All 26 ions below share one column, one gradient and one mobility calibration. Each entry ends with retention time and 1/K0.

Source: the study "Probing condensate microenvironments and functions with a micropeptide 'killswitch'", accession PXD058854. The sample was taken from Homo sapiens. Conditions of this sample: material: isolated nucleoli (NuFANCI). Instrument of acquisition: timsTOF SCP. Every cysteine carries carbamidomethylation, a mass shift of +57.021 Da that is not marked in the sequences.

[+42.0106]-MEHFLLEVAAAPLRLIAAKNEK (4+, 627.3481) RT 63.5 min; 1/K0 = 0.895
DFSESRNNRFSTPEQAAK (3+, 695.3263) RT 18.3 min; 1/K0 = 0.869
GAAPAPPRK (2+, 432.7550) RT 10.9 min; 1/K0 = 0.762
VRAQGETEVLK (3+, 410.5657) RT 14.6 min; 1/K0 = 0.745
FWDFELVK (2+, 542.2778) RT 49.1 min; 1/K0 = 0.887
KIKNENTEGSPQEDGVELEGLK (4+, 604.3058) RT 25.3 min; 1/K0 = 0.881
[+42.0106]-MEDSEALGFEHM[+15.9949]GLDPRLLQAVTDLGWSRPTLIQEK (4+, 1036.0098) RT 61.4 min; 1/K0 = 1.192
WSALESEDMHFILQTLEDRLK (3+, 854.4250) RT 61.0 min; 1/K0 = 1.080
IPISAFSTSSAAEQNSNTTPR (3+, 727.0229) RT 32.5 min; 1/K0 = 0.970
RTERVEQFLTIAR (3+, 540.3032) RT 31.8 min; 1/K0 = 0.828
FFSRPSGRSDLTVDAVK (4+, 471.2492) RT 27.3 min; 1/K0 = 0.840
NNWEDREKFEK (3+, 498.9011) RT 15.7 min; 1/K0 = 0.753
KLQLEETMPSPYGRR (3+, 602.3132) RT 28.4 min; 1/K0 = 0.828
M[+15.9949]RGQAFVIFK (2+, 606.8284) RT 32.4 min; 1/K0 = 0.904
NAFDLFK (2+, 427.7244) RT 40.5 min; 1/K0 = 0.747
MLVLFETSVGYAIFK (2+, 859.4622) RT 61.5 min; 1/K0 = 1.119
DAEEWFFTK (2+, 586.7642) RT 42.8 min; 1/K0 = 0.873
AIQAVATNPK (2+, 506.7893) RT 15.3 min; 1/K0 = 0.840
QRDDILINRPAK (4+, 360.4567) RT 17.4 min; 1/K0 = 0.696
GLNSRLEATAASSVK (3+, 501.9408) RT 23.7 min; 1/K0 = 0.795
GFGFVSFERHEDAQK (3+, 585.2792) RT 31.9 min; 1/K0 = 0.835
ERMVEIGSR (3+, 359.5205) RT 16.5 min; 1/K0 = 0.722
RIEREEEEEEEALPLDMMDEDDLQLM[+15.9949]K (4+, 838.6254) RT 44.8 min; 1/K0 = 0.894
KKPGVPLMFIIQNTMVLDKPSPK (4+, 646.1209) RT 50.6 min; 1/K0 = 0.907
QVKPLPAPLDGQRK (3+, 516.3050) RT 20.5 min; 1/K0 = 0.859
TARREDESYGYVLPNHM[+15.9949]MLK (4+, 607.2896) RT 30.6 min; 1/K0 = 0.872